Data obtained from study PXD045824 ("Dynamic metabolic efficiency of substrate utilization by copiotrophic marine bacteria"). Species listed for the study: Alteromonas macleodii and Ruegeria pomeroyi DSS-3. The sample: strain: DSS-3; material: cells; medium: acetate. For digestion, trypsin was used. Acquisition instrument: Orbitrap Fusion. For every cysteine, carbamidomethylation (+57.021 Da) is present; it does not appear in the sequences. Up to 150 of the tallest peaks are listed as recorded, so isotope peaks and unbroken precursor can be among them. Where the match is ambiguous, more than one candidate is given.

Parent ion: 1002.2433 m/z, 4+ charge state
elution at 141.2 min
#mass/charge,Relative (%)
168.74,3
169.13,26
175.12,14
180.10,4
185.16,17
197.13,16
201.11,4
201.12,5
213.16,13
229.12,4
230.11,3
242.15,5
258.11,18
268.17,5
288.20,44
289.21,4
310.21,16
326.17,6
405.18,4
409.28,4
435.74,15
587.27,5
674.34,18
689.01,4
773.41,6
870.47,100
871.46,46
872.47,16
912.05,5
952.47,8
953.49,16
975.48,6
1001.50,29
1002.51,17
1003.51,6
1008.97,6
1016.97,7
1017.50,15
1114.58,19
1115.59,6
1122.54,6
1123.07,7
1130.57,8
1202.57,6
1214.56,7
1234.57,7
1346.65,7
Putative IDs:
1) VLPVPMMNIINGGEHADNPIDIQEFMIM[Oxidation]PVAAEDIR (toss-up)
2) VLPVPMM[Oxidation]NIINGGEHADNPIDIQEFMIMPVAAEDIR (long shot)
3) VLPVPM[Oxidation]MNIINGGEHADNPIDIQEFMIMPVAAEDIR (long shot)
4) VLPVPMMNIINGGEHADNPIDIQEFM[Oxidation]IMPVAAEDIR (long shot)
Protein match: Enolase (eno, Q5LQL4) | Species: Ruegeria pomeroyi
Marked peaks (best match): 169.13 [internal PV-CO] | 175.12 [y1] | 185.16 [a2] | 197.13 [internal PV] | 201.12 [internal ID-CO] | 213.16 [b2] | 229.12 [internal ID] | 230.11 [internal QE-CO] | 242.15 [internal IQ] | 258.11 [internal QE] | 268.17 [internal PVA] | 288.20 [y2] | 289.21 [y2 13C] | 310.21 [b3] | 326.17 [internal PID] | 405.18 [internal QEF] | 409.28 [b4] | 435.74 [y8(2+)] | 674.34 [y6] | 773.41 [y7] | 870.47 [y8] | 871.46 [y8 13C] | 872.47 [y8 13C2] | 1017.50 [y9] | 1130.57 [y10] | 1202.57 [y21(2+)]